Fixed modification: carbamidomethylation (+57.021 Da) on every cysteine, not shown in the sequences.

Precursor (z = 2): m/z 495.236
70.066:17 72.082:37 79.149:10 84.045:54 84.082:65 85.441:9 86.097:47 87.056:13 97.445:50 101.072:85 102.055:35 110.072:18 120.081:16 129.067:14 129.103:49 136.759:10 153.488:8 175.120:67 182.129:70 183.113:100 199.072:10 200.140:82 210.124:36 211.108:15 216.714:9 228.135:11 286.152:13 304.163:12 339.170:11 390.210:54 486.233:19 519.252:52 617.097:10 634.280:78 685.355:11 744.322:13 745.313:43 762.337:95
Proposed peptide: QVQDESQR [99%]
Modified residues: none; Source protein: Plectin (Plec, Q9QXS1); Measured neutral mass: 988.457 Da; Residues whose order the peaks leave open: Q1-V2, S6-Q7
Labelled peaks: y6 = 762.337, a1 = 101.072, a2 = 200.140, y5 = 634.280, y1 = 175.120, imm E-H2O = 84.045, y3 = 390.210, y4 = 519.252, y6-NH3 = 745.313, imm V = 72.082, b2-H2O = 210.124, imm E = 102.055, parent-H2O²⁺ = 486.233, b2-NH3 = 211.108, y2-NH3 = 286.152, y6-H2O = 744.322, b2 = 228.135, b3-NH3 = 339.170

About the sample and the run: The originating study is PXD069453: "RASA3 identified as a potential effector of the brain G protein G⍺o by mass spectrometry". The material is from Mus musculus. Sample conditions: material: whole brain lysate immunoprecipitate; treatment: anti-Gαo IP, GDP; dose: 100 µM nucleotide; extract: gel plug in-gel tryptic digest. The proteins underwent trypsin digestion. Fragmentation: HCD; instrument: Q Exactive Plus.